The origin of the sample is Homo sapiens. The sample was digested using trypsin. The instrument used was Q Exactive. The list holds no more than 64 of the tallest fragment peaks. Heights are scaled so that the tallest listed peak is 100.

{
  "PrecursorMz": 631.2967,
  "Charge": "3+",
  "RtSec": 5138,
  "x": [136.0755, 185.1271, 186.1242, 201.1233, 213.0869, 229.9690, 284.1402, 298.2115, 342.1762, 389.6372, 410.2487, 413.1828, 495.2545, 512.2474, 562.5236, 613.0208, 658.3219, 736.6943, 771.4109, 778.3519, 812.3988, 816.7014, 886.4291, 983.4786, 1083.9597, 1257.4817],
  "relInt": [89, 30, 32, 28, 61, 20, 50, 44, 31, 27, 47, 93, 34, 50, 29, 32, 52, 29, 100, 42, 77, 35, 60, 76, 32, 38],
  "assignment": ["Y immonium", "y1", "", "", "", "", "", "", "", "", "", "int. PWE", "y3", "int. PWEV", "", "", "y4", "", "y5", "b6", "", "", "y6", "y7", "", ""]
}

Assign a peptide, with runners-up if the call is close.
EHPWEVMPDLYFYR[Label:13C(6)15N(4)] (almost certain)

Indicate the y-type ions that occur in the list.
y1, y3, y4, y5, y6 and y7.

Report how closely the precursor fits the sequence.
The theoretical m/z is 631.2952, which gives an error of +2.3 ppm.